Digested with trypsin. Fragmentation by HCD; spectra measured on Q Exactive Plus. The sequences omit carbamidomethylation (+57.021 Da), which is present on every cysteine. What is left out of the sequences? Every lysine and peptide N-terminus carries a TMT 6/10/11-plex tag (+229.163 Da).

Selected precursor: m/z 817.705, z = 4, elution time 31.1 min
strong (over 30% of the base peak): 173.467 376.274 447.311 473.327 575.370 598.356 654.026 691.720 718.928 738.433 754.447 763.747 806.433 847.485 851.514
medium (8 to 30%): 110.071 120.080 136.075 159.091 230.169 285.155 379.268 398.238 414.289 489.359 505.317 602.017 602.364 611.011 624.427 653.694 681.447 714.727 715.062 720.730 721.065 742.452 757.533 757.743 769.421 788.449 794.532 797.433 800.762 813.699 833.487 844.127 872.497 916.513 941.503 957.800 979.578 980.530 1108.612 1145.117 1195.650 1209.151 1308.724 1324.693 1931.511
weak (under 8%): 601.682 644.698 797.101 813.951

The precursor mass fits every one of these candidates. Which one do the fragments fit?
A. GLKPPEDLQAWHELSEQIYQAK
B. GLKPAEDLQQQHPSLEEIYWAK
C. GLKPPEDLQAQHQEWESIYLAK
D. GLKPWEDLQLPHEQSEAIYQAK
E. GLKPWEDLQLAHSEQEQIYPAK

Candidate A. Matching b and y ions: 25 for A, 5 for B, 8 for C, 10 for D and 4 for E.

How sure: 0.99
Peak assignments:
y4	738.43
b13(3+)	654.03
b10(2+)	754.45
y1	376.27
b17(3+)	806.43
y2	447.31
y3	575.37
b11(2+)	847.49
y5	851.51
b16(3+)	763.75
b7(2+)	598.36
b14(3+)	691.72
b9(2+)	718.93
b12(3+)	611.01
cleaved tag	230.17
imm(W)	159.09
imm(H)	110.07
y8	1195.65
b15(3+) M+1	721.07
y6	979.58
imm(Y)	136.08
b15(3+)	720.73
b3(2+)	379.27
b17(2+)	1209.15
b13(2+)	980.53
b18(3+)	844.13
b3	757.53
y7	1108.61
y9	1308.72
b16(2+)	1145.12